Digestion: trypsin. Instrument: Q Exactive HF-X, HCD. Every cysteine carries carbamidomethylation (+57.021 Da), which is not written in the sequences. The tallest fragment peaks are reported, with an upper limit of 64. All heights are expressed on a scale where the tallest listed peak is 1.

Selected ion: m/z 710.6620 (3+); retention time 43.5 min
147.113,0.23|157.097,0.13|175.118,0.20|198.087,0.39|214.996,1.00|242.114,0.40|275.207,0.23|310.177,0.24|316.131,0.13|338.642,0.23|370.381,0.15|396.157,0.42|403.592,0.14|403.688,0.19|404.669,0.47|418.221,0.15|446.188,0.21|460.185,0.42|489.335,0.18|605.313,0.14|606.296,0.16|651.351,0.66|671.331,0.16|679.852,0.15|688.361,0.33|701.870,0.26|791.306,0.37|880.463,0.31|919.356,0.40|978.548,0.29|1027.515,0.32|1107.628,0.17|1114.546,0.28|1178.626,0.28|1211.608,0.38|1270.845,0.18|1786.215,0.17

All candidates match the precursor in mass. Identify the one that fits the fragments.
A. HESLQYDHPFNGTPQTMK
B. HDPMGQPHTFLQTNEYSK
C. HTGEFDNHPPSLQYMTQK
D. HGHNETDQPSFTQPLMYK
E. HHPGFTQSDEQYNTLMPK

HGHNETDQPSFTQPLMYK (D). Number of matched b and y ions: 1 for A, 1 for B, 1 for C, 13 for D and 1 for E.

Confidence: 0.99
Ions assigned: 147.113 = y1; 310.177 = y2; 338.642 = b6 2+; 396.157 = b7 2+; 446.188 = b4; 460.185 = b8 2+; 651.351 = y5; 791.306 = b7; 880.463 = y7; 919.356 = b8; 1027.515 = y8; 1114.546 = y9; 1211.608 = y10